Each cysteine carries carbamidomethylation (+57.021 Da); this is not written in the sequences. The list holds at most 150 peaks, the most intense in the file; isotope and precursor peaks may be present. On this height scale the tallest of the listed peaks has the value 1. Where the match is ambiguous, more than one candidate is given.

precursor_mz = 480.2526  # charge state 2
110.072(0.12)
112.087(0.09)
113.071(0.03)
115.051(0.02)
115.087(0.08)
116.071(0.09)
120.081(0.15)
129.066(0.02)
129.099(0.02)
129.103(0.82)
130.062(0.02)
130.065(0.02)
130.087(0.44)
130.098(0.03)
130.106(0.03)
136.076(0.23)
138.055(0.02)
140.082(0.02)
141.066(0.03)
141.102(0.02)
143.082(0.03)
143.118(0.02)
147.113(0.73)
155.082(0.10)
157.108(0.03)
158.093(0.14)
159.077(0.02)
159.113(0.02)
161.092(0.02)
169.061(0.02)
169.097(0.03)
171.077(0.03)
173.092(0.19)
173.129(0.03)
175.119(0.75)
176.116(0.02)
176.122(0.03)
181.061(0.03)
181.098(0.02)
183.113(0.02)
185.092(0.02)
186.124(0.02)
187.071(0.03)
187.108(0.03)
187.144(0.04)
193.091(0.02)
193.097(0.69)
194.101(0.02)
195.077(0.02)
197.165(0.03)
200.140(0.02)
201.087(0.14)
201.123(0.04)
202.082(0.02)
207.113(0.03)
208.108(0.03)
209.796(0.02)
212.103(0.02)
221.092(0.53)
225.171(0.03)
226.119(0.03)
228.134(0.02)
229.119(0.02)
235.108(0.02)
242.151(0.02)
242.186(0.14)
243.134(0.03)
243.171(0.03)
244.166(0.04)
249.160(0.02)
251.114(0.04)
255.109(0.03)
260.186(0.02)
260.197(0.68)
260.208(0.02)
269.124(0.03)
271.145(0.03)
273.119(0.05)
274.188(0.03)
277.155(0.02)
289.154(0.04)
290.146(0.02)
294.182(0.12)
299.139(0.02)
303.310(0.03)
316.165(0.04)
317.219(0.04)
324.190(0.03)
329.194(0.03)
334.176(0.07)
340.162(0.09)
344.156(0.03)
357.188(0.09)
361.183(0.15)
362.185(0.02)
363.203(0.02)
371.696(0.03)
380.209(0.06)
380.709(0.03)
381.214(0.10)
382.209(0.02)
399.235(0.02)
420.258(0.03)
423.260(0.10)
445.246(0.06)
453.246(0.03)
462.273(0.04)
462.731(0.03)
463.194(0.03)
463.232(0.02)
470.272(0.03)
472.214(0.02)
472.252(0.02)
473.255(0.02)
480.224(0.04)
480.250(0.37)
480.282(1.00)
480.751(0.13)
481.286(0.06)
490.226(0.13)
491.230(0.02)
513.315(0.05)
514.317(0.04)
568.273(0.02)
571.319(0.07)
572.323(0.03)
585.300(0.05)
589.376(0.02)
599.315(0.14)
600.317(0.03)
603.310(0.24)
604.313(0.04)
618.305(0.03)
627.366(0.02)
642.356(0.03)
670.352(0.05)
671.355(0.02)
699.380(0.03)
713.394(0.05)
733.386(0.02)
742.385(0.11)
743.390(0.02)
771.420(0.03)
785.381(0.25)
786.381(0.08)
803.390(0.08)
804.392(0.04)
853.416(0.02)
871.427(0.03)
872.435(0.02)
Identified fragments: 175.119 y1, 480.250 precursor^2+, 785.381 b7, 603.310 y5, 173.092 a2, 361.183 y3, 599.315 b5, 201.087 b2, 158.093 y1-NH3, 480.751 precursor^2+ isotope, 490.226 y4, 742.385 y6-NH3, 112.087 R-NH3 immonium, 340.162 b3-NH3, 357.188 b3, 786.381 b7 isotope, 571.319 a5, 380.209 y6^2+, 273.119 y2-NH3, 585.300 y5-H2O, 670.352 b6, 604.313 y5 isotope, 470.272 b4, 157.108 y1-H2O, 453.246 b4-NH3, 380.709 y6^2+ isotope, 176.122 y1 isotope, 371.696 y6-NH3^2+, 642.356 a6, 600.317 b5 isotope, 871.427 y7-NH3, 329.194 a3, 572.323 a5 isotope, 344.156 y3-NH3, 290.146 y2, 472.214 y4-H2O, 399.235 internal ERL, 743.390 y6-NH3 isotope, 491.230 y4 isotope, 671.355 b6 isotope, 362.185 y3 isotope, 872.435 y7-NH3 isotope
Putative peptide: AERLEADR (99%)
Modified residues: none
Calculated monoisotopic mass: 958.4832 Da
Cleavages seen: 6 of 7
Protein: Ezrin (Ezr, P26040)
Protein positions: 386-393
Species: Mus musculus
Measured neutral mass: 958.491 Da

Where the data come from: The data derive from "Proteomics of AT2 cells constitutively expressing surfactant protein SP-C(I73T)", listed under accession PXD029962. Taxon: Mus musculus. Recorded for this sample: strain: C57BL/6J; material: isolated lung alveolar type 2 cells; genotype: wild type (WT/CreERT). For digestion, trypsin was used. Spectra were acquired by HCD fragmentation; the instrument was Q Exactive HF.